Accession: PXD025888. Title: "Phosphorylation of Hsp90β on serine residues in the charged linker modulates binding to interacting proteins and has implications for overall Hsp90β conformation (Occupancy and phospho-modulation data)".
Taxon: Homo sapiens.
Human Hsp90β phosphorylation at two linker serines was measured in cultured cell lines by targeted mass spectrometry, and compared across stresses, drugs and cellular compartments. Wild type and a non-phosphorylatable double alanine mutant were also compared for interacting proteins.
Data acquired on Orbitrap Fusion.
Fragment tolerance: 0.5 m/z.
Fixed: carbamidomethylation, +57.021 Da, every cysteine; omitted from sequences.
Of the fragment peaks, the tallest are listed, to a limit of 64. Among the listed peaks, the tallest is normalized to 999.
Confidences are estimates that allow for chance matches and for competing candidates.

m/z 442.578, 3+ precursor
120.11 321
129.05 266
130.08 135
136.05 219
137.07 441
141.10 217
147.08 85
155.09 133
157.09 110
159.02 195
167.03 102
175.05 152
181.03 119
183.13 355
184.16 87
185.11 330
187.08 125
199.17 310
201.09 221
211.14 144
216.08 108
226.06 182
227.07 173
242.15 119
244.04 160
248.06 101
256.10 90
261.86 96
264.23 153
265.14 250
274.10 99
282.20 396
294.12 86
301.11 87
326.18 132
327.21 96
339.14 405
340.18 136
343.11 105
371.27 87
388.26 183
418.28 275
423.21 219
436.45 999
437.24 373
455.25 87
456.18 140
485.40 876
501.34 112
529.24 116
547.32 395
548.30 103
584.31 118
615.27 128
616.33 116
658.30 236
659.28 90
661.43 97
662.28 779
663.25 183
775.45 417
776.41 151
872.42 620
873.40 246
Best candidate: QDLPPLDEK[Label:13C(6)15N(2)]PR[Label:13C(6)15N(4)]
P(correct): 0.99
Molecular formula: C45[13C]12H94N10[15N]6O19 | Cleavages seen: 9 of 10 | Source protein: Heat shock 70 kDa protein 4L (HSPA4L, O95757) | Position in protein: 186-196 | Taxon: Homo sapiens | Observed mass: 1324.712 Da | Order not shown by the fragments: Q1-D2
Identified fragments: 185.11 = y1 | 216.08 = a2 | 226.06 = b2-18 | 244.04 = b2 | 265.14 = y2-17 | 282.20 = y2 | 339.14 = b3-18 | 388.26 = y6^2 | 418.28 = y3 | 485.40 = y8^2 | 547.32 = y4 | 548.30 = y4 M+1 | 662.28 = y5 | 663.25 = y5 M+1 | 775.45 = y6 | 776.41 = y6 M+1 | 872.42 = y7 | 873.40 = y7 M+1